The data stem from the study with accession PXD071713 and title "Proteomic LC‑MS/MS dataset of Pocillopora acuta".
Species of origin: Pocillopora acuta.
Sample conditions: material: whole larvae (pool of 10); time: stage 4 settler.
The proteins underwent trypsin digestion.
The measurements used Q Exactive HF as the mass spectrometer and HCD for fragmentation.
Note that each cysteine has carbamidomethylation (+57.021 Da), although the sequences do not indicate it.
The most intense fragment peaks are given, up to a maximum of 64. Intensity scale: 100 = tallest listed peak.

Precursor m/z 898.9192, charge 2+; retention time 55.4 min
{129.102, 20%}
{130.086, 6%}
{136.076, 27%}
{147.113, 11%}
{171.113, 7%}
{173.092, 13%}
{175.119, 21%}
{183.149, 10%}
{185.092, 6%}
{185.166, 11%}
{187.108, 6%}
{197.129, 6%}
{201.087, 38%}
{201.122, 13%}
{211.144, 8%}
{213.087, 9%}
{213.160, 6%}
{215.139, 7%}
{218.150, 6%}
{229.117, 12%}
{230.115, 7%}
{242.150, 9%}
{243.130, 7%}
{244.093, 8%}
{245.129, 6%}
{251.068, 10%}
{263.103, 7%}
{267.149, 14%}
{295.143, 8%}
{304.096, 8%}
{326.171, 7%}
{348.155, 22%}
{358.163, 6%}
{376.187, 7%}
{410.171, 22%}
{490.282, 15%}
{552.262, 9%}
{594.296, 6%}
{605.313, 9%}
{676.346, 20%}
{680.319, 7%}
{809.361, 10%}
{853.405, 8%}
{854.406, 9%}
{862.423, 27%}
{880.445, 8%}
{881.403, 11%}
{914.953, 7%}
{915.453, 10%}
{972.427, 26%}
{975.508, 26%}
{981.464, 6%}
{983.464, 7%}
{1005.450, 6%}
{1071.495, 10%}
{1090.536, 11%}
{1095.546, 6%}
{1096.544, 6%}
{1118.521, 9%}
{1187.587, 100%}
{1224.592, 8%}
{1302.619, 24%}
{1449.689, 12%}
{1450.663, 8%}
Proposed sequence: AEFFDPDLWADMLAR
Est. probability: 99%
Elemental formula: C83H117N19O24S | Monoisotopic mass: 1795.8240 Da | Share of listed intensity explained: 55% | Order not fixed by the main ion series: A1-E2, M12-A14
What each peak is: 1187.587 -> y10 | 201.087 -> b2 | 862.423 -> y7 | 975.508 -> y8 | 1302.619 -> y11 | 348.155 -> b3 | 410.171 -> internal FFD | 175.119 -> y1 | 676.346 -> y6 | 490.282 -> y4 | 267.149 -> internal FF-CO | 173.092 -> a2 | 201.122 -> internal DL-CO | 229.117 -> internal DL | 1449.689 -> y12 | 1090.536 -> y9 | 213.087 -> internal DP | 854.406 -> y14-H2O++ | 605.313 -> y5 | 295.143 -> internal FF | 326.171 -> internal PDL | 263.103 -> internal FD | 594.296 -> y10++ | 185.092 -> internal DP-CO